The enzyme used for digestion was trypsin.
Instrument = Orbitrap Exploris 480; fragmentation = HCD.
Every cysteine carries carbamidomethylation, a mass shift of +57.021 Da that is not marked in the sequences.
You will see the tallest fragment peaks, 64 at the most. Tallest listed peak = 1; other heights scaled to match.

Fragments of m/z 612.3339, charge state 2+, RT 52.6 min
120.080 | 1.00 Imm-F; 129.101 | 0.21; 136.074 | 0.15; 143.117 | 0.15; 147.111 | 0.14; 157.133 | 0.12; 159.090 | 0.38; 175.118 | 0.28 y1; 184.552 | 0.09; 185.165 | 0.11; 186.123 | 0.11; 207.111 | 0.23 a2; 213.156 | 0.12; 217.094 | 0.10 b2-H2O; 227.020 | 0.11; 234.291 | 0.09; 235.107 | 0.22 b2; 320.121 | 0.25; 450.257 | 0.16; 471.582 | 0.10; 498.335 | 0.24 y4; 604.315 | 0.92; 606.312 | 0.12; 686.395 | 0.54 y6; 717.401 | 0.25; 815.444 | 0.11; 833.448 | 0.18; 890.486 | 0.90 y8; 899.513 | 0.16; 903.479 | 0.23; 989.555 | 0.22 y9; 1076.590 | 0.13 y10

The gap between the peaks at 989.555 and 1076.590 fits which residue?
The residue mass of serine (S) is 87.032, which matches the gap of 87.035.

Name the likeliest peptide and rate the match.
FSVGFGMPLLR, near certain

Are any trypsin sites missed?
Missed sites: 0.